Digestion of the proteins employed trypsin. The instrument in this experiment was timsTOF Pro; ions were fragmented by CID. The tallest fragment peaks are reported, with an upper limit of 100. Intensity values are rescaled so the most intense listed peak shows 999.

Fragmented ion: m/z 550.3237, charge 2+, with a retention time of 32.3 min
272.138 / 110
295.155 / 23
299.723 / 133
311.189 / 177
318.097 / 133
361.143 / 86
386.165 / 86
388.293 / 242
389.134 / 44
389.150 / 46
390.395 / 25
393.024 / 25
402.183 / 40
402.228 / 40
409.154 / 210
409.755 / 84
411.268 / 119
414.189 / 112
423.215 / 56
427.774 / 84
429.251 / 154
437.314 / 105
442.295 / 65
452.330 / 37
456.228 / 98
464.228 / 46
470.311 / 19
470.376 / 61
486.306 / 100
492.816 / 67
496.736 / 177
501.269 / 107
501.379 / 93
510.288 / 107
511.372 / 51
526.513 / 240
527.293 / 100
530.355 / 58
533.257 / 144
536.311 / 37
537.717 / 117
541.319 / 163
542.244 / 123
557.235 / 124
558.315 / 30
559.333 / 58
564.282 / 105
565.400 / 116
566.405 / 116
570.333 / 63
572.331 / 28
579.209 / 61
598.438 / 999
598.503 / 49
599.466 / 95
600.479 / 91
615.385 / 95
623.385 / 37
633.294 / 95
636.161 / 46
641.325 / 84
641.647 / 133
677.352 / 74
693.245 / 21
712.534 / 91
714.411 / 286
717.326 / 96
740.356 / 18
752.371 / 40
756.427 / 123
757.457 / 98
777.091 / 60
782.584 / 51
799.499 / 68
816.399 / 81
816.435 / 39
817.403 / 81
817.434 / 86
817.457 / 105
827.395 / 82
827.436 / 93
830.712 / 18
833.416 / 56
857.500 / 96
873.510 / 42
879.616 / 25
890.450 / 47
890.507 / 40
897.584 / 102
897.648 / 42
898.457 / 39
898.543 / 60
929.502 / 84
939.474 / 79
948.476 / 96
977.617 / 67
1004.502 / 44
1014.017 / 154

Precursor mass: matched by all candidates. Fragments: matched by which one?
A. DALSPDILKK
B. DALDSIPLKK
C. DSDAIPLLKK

C, peptide DSDAIPLLKK. Matching the b and y ions to the spectrum gives 3 for A, 4 for B and 8 for C.

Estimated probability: 99%
Annotation: 598.44 y5; 388.29 y3; 541.32 precursor-H2O++; 299.72 y5++; 318.10 b3; 437.31 int IPLL; 897.58 y8; 501.38 y4; 492.82 y9++; 389.13 b4; 452.33 int PLLK